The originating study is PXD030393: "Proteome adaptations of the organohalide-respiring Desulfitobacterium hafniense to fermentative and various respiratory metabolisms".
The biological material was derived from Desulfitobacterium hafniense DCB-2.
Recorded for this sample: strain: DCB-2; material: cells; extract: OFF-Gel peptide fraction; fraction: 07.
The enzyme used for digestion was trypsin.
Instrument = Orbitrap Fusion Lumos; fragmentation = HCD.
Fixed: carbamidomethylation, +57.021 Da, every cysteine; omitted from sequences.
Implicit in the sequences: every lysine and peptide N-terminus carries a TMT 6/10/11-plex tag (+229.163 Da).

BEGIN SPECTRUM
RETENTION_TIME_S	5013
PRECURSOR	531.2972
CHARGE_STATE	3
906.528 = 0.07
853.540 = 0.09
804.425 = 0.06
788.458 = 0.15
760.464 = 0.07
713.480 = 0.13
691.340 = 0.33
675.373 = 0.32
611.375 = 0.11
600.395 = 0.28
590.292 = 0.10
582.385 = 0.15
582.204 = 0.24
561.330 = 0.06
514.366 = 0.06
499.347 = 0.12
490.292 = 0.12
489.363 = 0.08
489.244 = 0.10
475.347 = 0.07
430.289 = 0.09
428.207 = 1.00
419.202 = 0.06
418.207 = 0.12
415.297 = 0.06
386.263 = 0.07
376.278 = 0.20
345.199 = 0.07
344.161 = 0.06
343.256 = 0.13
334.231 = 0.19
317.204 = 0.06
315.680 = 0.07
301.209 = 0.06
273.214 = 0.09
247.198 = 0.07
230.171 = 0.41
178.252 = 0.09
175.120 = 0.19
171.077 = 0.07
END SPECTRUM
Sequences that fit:
1. LM(+15.99)ANLITTAGADR | 99%
Mods: oxidation on M2; Molecular formula: C64[13C]4H119N18[15N]O22S; Theoretical neutral mass: 1590.8602 Da; Matched intensity: 40%; Cleavages seen: 10 of 12; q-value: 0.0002; Source protein: Ribose-phosphate pyrophosphokinase (prs, B8FY56); Protein positions: 113-125; Protein's organism: Desulfitobacterium hafniense
Labelled peaks:
175.120  y1
230.171  intact tag
343.256  b1
344.161  y3-NH3
418.207  y4
489.244  y5
490.292  b2
561.330  b3
590.292  y6
611.375  b4-CH4SO
675.373  b4
691.340  y7
760.464  a5
788.458  b5
804.425  y8